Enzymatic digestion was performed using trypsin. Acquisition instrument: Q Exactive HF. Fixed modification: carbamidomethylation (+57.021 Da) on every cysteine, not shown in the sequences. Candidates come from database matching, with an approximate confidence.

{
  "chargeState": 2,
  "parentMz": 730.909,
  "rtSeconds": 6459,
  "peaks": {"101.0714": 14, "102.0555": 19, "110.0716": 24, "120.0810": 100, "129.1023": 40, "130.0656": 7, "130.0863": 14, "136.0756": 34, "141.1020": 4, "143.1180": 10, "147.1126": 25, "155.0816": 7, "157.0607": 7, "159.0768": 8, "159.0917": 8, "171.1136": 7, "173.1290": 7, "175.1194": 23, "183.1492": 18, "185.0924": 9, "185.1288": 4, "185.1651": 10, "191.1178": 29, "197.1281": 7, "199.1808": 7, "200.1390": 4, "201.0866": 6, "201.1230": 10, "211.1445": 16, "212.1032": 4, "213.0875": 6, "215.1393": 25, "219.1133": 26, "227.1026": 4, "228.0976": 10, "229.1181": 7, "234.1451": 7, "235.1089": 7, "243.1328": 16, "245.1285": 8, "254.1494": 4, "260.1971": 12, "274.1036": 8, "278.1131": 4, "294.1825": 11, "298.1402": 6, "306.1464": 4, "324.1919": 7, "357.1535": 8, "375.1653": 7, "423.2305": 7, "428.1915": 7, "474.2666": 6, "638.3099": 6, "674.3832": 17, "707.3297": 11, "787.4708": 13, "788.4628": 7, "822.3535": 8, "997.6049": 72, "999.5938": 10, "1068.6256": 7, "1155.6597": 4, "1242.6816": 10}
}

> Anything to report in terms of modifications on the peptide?
No, none to report.

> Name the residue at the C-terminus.
Arginine, symbol R.

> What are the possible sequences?
AFSSAPIISLAVER, very strong

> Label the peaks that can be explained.
120.0810 [imm. F], 997.6049 [y9+], 191.1178 [a2+], 219.1133 [b2+], 175.1194 [y1+], 102.0555 [imm. E], 674.3832 [y6+], 787.4708 [y7+], 375.1653 [b4-H2O+], 1068.6256 [y10+], 474.2666 [y4+], 1155.6597 [y11+], 306.1464 [b3+]

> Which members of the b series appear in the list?
b2 and b3.

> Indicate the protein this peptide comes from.
Coatomer subunit alpha (LOC100805072, I1NHR3), residues 967 to 980 (other genes whose proteins hold it: 1).